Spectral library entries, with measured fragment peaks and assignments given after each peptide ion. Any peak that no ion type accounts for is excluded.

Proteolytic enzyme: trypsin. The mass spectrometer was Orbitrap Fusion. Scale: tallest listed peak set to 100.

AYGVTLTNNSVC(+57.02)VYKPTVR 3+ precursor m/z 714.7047
m=136.0756 h=65.2 = Imm-Y; m=175.1188 h=15.1 = y1; m=187.1438 h=23.9 = int. TL-CO; m=207.1125 h=78.5 = a2; m=215.1387 h=13.6 = int. TL; m=216.0979 h=10.7 = int. TN;
m=221.0918 h=8.2 = int. YG; m=235.1072 h=55.2 = b2; m=240.1339 h=8.1 = int. GVT-H2O; m=258.1444 h=19.5 = int. GVT; m=292.1287 h=78.5 = b3; m=292.1663 h=6.1 = int. YK;
m=330.1411 h=6.5 = int. TNN; m=455.2623 h=6.6 = y4-NH3; m=472.2870 h=100.0 = y4; m=511.7752 h=7.8 = y8^2; m=600.3824 h=30.7 = y5; m=661.8489 h=17.0 = y11^2;
m=718.8713 h=15.8 = y12^2; m=760.3866 h=6.6 = y13-H2O^2; m=763.4457 h=45.4 = y6; m=769.3932 h=35.7 = y13^2; m=825.9346 h=7.5 = y14^2; m=826.4353 h=13.6 = y14^2 isotope;
m=862.5135 h=25.0 = y7; m=867.4522 h=8.3 = y15-H2O^2; m=876.4581 h=21.7 = y15^2; m=876.9586 h=27.5 = y15^2 isotope; m=954.5016 h=9.7 = y17^2; m=1022.5443 h=72.4 = y8;
m=1121.6111 h=25.2 = y9; m=1208.6442 h=20.5 = y10; m=1322.6841 h=8.1 = y11; m=1436.7266 h=6.6 = y12; m=1437.7224 h=9.1 = y12 isotope
ID confidence: confident